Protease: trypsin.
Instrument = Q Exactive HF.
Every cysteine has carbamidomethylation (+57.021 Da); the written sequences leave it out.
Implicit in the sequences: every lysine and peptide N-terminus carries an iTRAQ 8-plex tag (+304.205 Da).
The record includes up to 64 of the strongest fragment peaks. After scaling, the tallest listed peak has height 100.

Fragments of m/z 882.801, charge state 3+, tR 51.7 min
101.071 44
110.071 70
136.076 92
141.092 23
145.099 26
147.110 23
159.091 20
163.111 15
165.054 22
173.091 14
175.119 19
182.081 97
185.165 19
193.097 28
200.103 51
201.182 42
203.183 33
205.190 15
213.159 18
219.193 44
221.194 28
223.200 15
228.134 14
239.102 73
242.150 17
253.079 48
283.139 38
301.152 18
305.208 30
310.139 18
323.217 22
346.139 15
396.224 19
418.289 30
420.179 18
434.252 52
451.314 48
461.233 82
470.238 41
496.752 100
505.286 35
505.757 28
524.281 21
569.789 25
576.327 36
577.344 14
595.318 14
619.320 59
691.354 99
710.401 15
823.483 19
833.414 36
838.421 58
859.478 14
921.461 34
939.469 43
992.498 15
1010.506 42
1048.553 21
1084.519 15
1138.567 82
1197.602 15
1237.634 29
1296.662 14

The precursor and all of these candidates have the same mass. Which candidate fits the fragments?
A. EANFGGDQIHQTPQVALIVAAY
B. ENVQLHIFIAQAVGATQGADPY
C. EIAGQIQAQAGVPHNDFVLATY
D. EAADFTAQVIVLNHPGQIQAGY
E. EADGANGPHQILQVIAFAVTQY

EAADFTAQVIVLNHPGQIQAGY, listed as D. The b and y ion matches total 3 for A, 2 for B, 2 for C, 17 for D and 4 for E.

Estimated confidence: 99%
Fragment matches: 101.071 -> immonium Q | 110.071 -> immonium H | 136.076 -> immonium Y | 173.091 -> internal TA | 182.081 -> y_1 | 185.165 -> internal VI-CO | 200.103 -> internal AQ | 213.159 -> internal VI | 228.134 -> internal QV | 239.102 -> y_2 | 242.150 -> internal QI | 283.139 -> internal PGQ | 301.152 -> internal TAQ | 310.139 -> y_3 | 396.224 -> internal PGQI | 434.252 -> b_1 | 505.286 -> b_2 | 524.281 -> internal PGQIQ | 576.327 -> b_3 | 595.318 -> internal PGQIQA | 691.354 -> b_4 | 833.414 -> y_8 | 838.421 -> b_5 | 921.461 -> b_6-H2O | 939.469 -> b_6 | 992.498 -> b_7-H2O | 1010.506 -> b_7 | 1048.553 -> b_17^2+ | 1084.519 -> y_10 | 1138.567 -> b_8 | 1197.602 -> y_11 | 1237.634 -> b_9 | 1296.662 -> y_12